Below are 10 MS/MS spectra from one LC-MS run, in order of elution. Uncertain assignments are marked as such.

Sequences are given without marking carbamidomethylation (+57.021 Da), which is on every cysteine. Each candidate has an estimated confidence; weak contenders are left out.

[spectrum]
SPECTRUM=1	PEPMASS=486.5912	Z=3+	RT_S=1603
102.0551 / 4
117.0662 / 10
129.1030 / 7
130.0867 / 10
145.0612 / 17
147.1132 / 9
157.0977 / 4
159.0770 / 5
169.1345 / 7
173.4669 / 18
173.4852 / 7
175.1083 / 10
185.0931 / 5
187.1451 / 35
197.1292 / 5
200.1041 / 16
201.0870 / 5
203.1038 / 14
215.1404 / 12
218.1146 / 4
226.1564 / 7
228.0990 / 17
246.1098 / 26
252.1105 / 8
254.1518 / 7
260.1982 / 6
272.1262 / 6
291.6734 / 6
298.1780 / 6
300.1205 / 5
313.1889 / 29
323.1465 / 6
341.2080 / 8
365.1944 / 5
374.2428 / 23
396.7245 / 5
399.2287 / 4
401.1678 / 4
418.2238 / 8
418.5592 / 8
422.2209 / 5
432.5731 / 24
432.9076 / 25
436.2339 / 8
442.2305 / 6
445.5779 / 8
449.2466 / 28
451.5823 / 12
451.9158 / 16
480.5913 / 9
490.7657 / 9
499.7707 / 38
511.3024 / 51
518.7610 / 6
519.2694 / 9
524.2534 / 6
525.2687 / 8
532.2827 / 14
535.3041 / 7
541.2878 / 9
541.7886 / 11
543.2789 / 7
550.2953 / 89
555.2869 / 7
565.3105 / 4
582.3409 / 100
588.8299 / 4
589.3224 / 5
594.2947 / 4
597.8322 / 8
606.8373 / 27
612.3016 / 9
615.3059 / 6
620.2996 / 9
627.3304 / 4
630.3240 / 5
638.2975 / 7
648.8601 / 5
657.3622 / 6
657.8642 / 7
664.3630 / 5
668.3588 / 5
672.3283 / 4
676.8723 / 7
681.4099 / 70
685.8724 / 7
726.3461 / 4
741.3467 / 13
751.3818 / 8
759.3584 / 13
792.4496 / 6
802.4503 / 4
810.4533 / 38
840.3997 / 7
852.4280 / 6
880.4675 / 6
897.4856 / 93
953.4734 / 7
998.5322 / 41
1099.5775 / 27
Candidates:
* SGTLTTSEVAHNLK 99%
Calculated monoisotopic mass: 1456.7522 Da | Share of listed intensity explained: 70% | Taxon: Schizosaccharomyces japonicus | Measured neutral mass: 1456.752 Da
Annotated peaks: 102.06 (immonium E), 117.07 (a2), 129.10 (y1-18), 130.09 (y1-17), 145.06 (b2), 147.11 (y1), 159.08 (int. GT), 175.11 (int. TT-28), 185.09 (int. TT-18), 187.15 (int. TL-28), 197.13 (int. TL-18), 203.10 (int. TT), 215.14 (int. TL), 218.11 (a3), 228.10 (b3-18), 246.11 (b3), 252.11 (int. HN), 260.20 (y2), 291.67 (y5^2), 323.15 (int. AHN), 341.21 (y6^2), 365.19 (int. HNL), 374.24 (y3), 396.72 (y7-18^2), 422.22 (int. VAHN), 436.23 (int. AHNL), 442.23 (b5-18), 449.25 (y8^2), 480.59 (precursor-18^3), 490.77 (y9-18^2), 499.77 (y9^2), 511.30 (y4), 541.29 (y10-18^2), 541.79 (y10-18^2+i), 543.28 (b6-18), 550.30 (y10^2), 565.31 (y5-17), 582.34 (y5), 597.83 (y11-18^2), 606.84 (y11^2), 657.36 (y12^2), 657.86 (y12^2+i), 676.87 (y13-18^2), 681.41 (y6), 685.87 (y13^2), 759.36 (b8-18), 792.45 (y7-18), 810.45 (y7), 897.49 (y8), 998.53 (y9), 1099.58 (y10)

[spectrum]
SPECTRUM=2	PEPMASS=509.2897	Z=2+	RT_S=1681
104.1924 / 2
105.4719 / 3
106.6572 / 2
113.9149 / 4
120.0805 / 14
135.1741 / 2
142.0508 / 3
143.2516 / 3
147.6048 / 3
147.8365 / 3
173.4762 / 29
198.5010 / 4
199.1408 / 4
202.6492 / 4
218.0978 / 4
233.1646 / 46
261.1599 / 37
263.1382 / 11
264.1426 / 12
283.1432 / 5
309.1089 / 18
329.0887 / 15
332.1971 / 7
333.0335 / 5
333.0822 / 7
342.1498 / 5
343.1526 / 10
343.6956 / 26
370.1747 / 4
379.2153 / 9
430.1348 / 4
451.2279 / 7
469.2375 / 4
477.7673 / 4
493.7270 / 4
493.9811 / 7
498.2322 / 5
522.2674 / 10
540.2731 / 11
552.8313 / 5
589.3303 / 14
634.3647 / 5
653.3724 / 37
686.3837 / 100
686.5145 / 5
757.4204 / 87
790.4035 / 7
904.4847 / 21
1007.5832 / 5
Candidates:
* LFAPNASVAK 90%
Calculated monoisotopic mass: 1016.5655 Da | Share of listed intensity explained: 58% | Taxon: Schizosaccharomyces japonicus | Measured neutral mass: 1016.565 Da
Annotated peaks: 120.08 (immonium F), 233.16 (a2), 261.16 (b2), 332.20 (b3), 343.70 (y7^2), 370.17 (int. PNAS), 379.22 (y8^2), 469.24 (int. PNASV), 589.33 (y6), 686.38 (y7), 757.42 (y8), 904.48 (y9)

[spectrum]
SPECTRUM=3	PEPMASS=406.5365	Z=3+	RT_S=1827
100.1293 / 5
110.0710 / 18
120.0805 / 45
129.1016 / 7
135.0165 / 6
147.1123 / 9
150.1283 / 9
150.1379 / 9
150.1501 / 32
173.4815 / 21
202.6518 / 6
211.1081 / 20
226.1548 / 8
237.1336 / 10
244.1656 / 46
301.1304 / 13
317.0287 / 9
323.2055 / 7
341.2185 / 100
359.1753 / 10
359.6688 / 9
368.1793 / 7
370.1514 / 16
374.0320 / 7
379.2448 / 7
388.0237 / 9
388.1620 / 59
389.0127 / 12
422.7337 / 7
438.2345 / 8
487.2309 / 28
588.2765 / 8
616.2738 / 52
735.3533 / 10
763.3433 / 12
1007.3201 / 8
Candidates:
* SYHVEFNPPK 99%
Calculated monoisotopic mass: 1216.5877 Da | Share of listed intensity explained: 69% | Taxon: Schizosaccharomyces japonicus | Measured neutral mass: 1216.588 Da
Annotated peaks: 110.07 (immonium H), 120.08 (immonium F), 129.10 (y1-18), 147.11 (y1), 226.15 (y2-18), 237.13 (int. HV), 244.17 (y2), 301.13 (int. YH), 323.21 (y3-18), 341.22 (y3), 370.15 (b3-18), 388.16 (b3), 438.23 (y4-17), 487.23 (b4), 588.28 (a5), 616.27 (b5), 763.34 (b6)

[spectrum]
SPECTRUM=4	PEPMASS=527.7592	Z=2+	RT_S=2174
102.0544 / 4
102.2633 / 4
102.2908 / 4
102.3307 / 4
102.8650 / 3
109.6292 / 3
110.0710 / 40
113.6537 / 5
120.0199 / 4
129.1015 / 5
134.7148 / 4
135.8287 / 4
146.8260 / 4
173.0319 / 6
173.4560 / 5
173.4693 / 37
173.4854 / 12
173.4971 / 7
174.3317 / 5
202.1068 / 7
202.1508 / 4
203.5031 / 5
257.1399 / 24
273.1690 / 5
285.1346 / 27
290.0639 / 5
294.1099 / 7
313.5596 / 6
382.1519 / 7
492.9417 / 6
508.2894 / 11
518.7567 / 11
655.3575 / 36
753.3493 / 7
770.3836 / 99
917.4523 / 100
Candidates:
* HFDFVAYR 99%
Calculated monoisotopic mass: 1053.5032 Da | Share of listed intensity explained: 67% | Taxon: Schizosaccharomyces japonicus | Measured neutral mass: 1053.504 Da
Annotated peaks: 110.07 (immonium H), 257.14 (a2), 285.13 (b2), 382.15 (b3-18), 508.29 (y4), 518.76 (precursor-18^2), 655.36 (y5), 770.38 (y6), 917.45 (y7)

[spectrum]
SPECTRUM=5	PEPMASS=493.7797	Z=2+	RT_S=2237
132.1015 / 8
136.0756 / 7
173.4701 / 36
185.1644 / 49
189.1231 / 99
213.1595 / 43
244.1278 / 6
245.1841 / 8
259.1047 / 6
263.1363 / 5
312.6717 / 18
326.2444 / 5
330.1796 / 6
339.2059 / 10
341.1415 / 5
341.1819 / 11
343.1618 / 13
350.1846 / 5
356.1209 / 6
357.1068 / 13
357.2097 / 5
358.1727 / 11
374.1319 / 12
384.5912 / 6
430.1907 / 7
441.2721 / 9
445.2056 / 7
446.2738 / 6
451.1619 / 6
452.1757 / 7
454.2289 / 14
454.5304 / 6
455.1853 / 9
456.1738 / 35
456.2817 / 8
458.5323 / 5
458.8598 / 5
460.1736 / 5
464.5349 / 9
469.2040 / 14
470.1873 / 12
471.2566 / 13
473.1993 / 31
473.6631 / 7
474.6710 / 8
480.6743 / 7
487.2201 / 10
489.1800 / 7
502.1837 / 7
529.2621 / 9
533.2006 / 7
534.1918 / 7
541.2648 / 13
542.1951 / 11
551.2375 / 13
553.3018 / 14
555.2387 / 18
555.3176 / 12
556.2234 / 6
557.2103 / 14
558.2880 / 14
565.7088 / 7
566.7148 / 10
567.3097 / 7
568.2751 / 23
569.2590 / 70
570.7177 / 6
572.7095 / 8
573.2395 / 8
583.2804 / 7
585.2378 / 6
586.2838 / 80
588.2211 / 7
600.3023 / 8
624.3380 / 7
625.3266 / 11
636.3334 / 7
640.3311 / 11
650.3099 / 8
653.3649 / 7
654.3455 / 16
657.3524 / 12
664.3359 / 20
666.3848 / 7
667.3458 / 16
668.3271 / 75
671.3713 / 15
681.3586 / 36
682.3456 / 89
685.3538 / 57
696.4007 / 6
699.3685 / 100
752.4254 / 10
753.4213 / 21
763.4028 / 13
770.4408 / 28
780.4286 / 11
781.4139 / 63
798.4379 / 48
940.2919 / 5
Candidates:
* IVIDNSGVVA 99%
Calculated monoisotopic mass: 985.5444 Da | Share of listed intensity explained: 40% | Taxon: Schizosaccharomyces japonicus | Measured neutral mass: 985.545 Da
Annotated peaks: 185.16 (a2), 189.12 (y2), 213.16 (b2), 244.13 (int. SGV), 259.10 (int. NSG), 326.24 (b3), 343.16 (int. IDN), 358.17 (int. NSGV), 374.13 (int. DNSG), 430.19 (int. IDNS), 441.27 (b4), 529.26 (y6-17), 555.32 (b5), 624.34 (b6-18), 625.33 (b6-17), 671.37 (a7), 681.36 (b7-18), 682.35 (b7-17), 699.37 (b7), 770.44 (a8), 780.43 (b8-18), 781.41 (b8-17), 798.44 (b8)

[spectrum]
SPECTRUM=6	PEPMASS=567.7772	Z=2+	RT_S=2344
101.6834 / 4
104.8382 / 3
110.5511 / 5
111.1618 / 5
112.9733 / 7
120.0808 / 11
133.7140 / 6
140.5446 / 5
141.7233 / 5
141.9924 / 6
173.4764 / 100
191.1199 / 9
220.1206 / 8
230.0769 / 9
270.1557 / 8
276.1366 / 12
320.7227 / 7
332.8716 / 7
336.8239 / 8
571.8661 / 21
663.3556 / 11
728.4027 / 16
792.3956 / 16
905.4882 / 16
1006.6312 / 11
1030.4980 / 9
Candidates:
* NDLEM(ox)LVER 90%
Calculated monoisotopic mass: 1133.5387 Da | Share of listed intensity explained: 16% | Taxon: Schizosaccharomyces japonicus | Measured neutral mass: 1133.540 Da
Annotated peaks: 230.08 (b2), 663.36 (y5), 792.40 (y6), 905.49 (y7)

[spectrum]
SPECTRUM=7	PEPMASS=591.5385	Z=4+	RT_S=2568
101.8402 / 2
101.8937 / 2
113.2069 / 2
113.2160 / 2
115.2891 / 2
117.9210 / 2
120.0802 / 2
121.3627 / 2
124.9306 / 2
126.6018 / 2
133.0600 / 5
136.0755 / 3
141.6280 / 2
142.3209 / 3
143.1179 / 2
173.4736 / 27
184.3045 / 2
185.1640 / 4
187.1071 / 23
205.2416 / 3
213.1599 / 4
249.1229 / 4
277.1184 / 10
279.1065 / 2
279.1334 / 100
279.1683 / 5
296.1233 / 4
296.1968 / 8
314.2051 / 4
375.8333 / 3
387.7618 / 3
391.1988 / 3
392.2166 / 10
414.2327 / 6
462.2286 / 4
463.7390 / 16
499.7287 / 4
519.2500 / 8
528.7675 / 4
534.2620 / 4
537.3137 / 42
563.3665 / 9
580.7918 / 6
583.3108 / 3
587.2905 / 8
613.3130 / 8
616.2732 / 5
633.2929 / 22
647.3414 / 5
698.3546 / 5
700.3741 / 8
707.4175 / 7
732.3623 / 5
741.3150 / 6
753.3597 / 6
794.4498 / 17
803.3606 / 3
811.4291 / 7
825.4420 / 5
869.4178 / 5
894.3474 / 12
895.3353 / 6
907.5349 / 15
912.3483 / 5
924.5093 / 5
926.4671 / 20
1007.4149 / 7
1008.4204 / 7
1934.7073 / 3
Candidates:
* EIEEHCNLLGLEPELTSHSR 90%
Calculated monoisotopic mass: 2362.1223 Da | Share of listed intensity explained: 15% | Taxon: Schizosaccharomyces japonicus | Measured neutral mass: 2362.125 Da
Annotated peaks: 463.74 (y8^2), 519.25 (y9-18^2), 587.29 (y5), 613.31 (y11^2), 700.37 (y6), 894.35 (b7-18), 912.35 (b7), 926.47 (y8)

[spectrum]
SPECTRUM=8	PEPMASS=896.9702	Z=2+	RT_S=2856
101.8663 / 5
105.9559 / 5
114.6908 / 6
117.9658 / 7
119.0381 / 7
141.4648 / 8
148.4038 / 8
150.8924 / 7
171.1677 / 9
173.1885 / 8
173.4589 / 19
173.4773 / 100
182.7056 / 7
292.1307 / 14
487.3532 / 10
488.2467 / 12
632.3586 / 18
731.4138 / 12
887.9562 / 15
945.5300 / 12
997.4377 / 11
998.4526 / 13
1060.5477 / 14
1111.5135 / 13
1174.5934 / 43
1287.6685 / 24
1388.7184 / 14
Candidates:
* FGSLTLNDDVVSTSPIK 90%
Calculated monoisotopic mass: 1791.9254 Da | Share of listed intensity explained: 39% | Taxon: Schizosaccharomyces japonicus | Measured neutral mass: 1791.926 Da
Annotated peaks: 292.13 (b3), 488.25 (b5-18), 632.36 (y6), 887.96 (precursor-18^2), 945.53 (y9), 1060.55 (y10), 1174.59 (y11), 1287.67 (y12), 1388.72 (y13)

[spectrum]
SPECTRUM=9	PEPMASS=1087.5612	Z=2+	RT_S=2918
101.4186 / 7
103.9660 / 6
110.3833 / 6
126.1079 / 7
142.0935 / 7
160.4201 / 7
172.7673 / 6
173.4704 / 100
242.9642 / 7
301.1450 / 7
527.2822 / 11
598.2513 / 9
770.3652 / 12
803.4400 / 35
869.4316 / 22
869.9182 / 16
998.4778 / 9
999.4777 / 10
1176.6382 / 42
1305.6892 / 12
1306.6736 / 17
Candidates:
* VAGEAVQDVEPLYGPTYLPR 90%
Calculated monoisotopic mass: 2173.1055 Da | Share of listed intensity explained: 43% | Taxon: Schizosaccharomyces japonicus | Measured neutral mass: 2173.108 Da
Annotated peaks: 527.28 (b6), 770.37 (b8), 803.44 (y7), 869.43 (b9), 998.48 (b10), 999.48 (b10+i), 1176.64 (y10), 1305.69 (y11)

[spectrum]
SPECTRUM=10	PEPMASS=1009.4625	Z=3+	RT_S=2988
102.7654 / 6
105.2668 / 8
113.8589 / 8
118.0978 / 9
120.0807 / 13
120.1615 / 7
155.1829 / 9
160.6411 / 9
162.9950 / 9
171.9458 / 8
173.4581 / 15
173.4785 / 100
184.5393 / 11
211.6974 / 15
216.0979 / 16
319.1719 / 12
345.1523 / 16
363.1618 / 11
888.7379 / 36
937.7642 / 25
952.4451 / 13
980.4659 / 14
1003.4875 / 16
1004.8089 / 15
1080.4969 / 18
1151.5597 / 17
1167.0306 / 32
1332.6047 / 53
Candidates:
* NTFPYASNLDEVHGGSAWGAGTFAAADGSR 60%
* another sequence or form 40%
Measured neutral mass: 3025.366 Da
Annotated peaks: 120.08 (immonium F), 216.10 (b2), 319.17 (y3), 345.15 (b3-18), 363.16 (b3), 888.74 (y27^3), 937.76 (y28^3), 952.45 (y10), 1080.50 (y12), 1167.03 (y24^2), 1332.60 (y27^2)

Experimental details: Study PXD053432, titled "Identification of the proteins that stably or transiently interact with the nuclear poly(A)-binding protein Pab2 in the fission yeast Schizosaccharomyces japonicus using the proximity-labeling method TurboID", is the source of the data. Sample species: Schizosaccharomyces japonicus. The study asks which proteins stably or transiently associate with the nuclear poly(A)-binding protein Pab2 in fission yeast Schizosaccharomyces japonicus, as part of work on Pab2's role in centromeric heterochromatin. Biotinylated proteins from a strain expressing Pab2-TurboID were compared with those from the untagged parental strain. Proteolytic enzyme: trypsin. Instrument: Orbitrap Fusion (fragmentation by HCD).